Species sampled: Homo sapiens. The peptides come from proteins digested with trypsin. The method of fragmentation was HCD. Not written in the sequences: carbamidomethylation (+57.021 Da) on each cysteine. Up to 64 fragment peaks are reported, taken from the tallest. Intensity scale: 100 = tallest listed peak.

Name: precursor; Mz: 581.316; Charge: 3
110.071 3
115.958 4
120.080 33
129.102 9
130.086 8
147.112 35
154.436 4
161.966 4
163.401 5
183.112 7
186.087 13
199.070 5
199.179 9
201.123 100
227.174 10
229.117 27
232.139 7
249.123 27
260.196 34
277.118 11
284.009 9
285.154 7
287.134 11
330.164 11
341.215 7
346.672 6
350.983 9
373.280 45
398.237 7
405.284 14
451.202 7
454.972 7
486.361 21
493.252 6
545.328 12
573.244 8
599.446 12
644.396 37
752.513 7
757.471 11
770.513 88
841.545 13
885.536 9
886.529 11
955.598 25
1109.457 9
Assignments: 147.11 -> y1 +K, 260.20 -> y2 +L, 373.28 -> y3 +I, 486.36 -> y4 +I, 599.45 -> y5 +L, 770.51 -> y7 +GN, 841.55 -> y8 +A, 955.60 -> y9 +N, 229.12 -> b2 +N[Deamidated]L, 330.16 -> b3 +T, 129.10 -> y1-H2O, 130.09 -> y1-NH3, 201.12 -> a2, 186.09 -> GQ internal, 199.18 -> LI-CO internal, 227.17 -> LI internal, 285.15 -> GNL internal, 287.13 -> TGQ internal, 341.22 -> NLI internal, 398.24 -> GNLI internal
Best hit: N[Deamidated]LTGQSGQNAGNLIILK (very high)
Modified residues: deamidation on N1 | Chemical formula: C74H128N22O26 | Monoisotopic mass: 1740.9370 Da | Explained intensity: 64% | Protein: Protocadherin alpha-C2 (PCDHAC2, Q9Y5I4) | Organism: Homo sapiens | Observed mass: 1740.926 Da | Order not fixed by the main ion series: N1-L2, G4-Q8, G11-N12